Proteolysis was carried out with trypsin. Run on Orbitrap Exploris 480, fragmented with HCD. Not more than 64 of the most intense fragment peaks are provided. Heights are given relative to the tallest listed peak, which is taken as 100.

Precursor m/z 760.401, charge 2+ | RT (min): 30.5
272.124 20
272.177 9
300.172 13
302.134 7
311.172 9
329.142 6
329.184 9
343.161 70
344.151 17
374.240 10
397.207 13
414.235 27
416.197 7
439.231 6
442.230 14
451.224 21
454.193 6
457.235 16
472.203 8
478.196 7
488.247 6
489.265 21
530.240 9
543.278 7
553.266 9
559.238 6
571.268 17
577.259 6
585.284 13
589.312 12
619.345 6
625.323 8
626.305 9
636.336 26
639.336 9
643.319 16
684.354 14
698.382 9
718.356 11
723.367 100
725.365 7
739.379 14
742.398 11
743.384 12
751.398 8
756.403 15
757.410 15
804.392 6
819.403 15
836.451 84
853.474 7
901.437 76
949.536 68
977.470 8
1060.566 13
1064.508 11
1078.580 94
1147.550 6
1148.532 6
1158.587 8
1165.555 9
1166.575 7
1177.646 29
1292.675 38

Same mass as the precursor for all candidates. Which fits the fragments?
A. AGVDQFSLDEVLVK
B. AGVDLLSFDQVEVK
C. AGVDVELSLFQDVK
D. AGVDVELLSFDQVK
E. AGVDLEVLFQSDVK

Answer: D

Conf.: 99%
Peak annotations: internal GVD 272.124 | b4 343.161 | y3 374.240 | a5 414.235 | b5 442.230 | internal SFDQ 478.196 | y4 489.265 | a6 543.278 | b6-H2O 553.266 | b6 571.268 | y5 636.336 | b7 684.354 | y6 723.367 | p-H2O(2+) 751.398 | y7 836.451 | y8 949.536 | y9-H2O 1060.566 | y9 1078.580 | y10 1177.646 | y11 1292.675